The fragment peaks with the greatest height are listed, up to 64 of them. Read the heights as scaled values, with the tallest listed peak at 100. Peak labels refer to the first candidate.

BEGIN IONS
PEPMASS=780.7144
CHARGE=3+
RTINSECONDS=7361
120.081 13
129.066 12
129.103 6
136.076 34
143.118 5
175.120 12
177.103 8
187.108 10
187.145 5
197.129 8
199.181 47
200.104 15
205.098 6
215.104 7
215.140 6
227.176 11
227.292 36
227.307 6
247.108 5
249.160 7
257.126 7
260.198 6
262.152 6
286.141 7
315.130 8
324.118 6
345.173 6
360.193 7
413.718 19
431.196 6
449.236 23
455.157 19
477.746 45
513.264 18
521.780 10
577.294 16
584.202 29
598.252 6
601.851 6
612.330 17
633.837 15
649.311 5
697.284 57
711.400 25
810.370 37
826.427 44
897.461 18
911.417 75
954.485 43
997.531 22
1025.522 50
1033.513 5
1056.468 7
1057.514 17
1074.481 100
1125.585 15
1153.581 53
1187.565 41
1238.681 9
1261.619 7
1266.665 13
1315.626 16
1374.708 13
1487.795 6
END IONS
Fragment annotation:
  175.120 y1 +R
  324.118 y2 +C(mmts)
  455.157 y3 +M
  584.202 y4 +E
  697.284 y5 +L
  810.370 y6 +I
  911.417 y7 +T
  1074.481 y8 +Y
  1187.565 y9 +L
  1315.626 y10 +Q
  345.173 b3 +MGR
  612.330 b6 +PVA
  711.400 b7 +V
  826.427 b8 +D
  413.718 b8++
  897.461 b9 +A
  449.236 b9++
  954.485 b10 +G
  477.746 b10++
  1025.522 b11 +A
  513.264 b11++
  1153.581 b12 +Q
  577.294 b12++
  1266.665 b13 +L
  633.837 b13++
  1056.468 y8-H2O
  649.311 y10-H2O++
  997.531 a11
  1125.585 a12
  129.066 internal-AG
  187.108 internal-VD-CO
  187.145 internal-TI-CO
  197.129 internal-PV
  199.181 internal-IL-CO
  200.104 internal-AQ
  215.104 internal-VD
  215.140 internal-TI
  227.176 internal-IL
  257.126 internal-GAQ
  286.141 internal-AVD
  315.130 internal-DAGA
  136.076 imm(Y)
Best match: MGRPVAVDAGAQLYTILEMC(mmts)R, confident, 99%
Modifications: methylthio (MMTS) blocking on C20; Calculated monoisotopic mass: 2339.1258 Da; Error: -1.9 ppm; Matched intensity: 84%; Cleavages seen: 16 of 20; Stretches of unproven order: M1-R3, P4-A6

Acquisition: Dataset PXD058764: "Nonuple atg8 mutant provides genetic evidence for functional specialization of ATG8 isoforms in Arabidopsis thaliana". Species sampled: Arabidopsis thaliana. Experimental condition: strain: Col-0; material: seedlings, 7-day-old; extract: streptavidin pull-down of biotinylated proteins, on-bead trypsin digest. Proteins were cut into peptides with trypsin. How were the spectra acquired? On Orbitrap Exploris 480, using HCD.